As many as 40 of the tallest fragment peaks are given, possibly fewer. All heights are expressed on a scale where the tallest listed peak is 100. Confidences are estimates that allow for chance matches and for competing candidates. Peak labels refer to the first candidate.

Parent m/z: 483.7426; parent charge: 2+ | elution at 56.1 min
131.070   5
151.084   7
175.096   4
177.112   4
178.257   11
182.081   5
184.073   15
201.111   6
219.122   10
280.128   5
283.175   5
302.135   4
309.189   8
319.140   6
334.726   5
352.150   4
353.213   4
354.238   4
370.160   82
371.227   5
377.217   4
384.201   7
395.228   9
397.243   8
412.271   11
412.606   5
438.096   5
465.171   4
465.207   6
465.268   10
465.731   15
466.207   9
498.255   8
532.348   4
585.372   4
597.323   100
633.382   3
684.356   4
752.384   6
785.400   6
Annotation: 182.081: y1, 370.160: y3, 752.384: y7, 302.135: b3, 498.255: b5, 597.323: b6, 684.356: b7, 785.400: b8, 352.150: y3-H2O
Peptide call: DVSPVVSTY
How sure: almost certain, 99%
PTMs: none
Elemental formula: C43H67N9O16
Precursor error: +0.1 ppm
Share of listed intensity explained: 51%
From protein: MAP7 domain-containing protein 3 (MAP7D3, Q8IWC1)
Measured neutral mass: 965.471 Da

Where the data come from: Source organism: Homo sapiens. The sample: material: brain tumor tissue; clinical group: medulloblastoma; extract: HLA class I immunoprecipitation (W6/32). The peptides were not produced by a protease digestion step. The measurements used Orbitrap Fusion Lumos as the mass spectrometer and CID for fragmentation.